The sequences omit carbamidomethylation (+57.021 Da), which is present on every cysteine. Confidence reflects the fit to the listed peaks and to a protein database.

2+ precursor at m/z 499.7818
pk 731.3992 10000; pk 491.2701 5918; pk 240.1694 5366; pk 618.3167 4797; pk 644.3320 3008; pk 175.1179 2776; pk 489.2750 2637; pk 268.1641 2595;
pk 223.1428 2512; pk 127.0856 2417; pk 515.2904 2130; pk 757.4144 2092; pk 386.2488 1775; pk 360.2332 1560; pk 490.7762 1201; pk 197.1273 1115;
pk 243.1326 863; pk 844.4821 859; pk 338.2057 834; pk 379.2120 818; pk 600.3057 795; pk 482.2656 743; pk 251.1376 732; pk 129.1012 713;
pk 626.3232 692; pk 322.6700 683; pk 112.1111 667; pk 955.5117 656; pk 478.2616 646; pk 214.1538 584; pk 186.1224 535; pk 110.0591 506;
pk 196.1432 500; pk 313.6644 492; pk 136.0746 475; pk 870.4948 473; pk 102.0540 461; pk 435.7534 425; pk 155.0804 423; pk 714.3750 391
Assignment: [Delta:H(2)C(2)]-QLLEEGKR 85%
Mods: an acetaldehyde adduct on the N-terminus | Monoisotopic mass: 997.5556 Da | Error: -6.6 ppm | Protein's organism: Flavobacterium johnsoniae | Precursor neutral mass: 997.549 Da
Peak annotations: 731.3992 = y6; 491.2701 = p-17^2+; 240.1694 = a2; 618.3167 = y5; 175.1179 = y1; 489.2750 = y4; 268.1641 = b2; 127.0856 = a1; 360.2332 = y3; 490.7762 = p-18^2+; 243.1326 = int(LE); 844.4821 = y7; 600.3057 = y5-18; 251.1376 = b2-17; 186.1224 = int(GK); 102.0540 = imm(E); 155.0804 = b1; 714.3750 = y6-17

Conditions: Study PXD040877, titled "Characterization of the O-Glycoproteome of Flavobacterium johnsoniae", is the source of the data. organism=Flavobacterium johnsoniae UW101. Recorded for this sample: strain: UW101; material: soluble fraction; extract: SDS-PAGE gel bands, trypsin digest. Proteolysis was carried out with trypsin. The mass spectrometer was Orbitrap Fusion Lumos.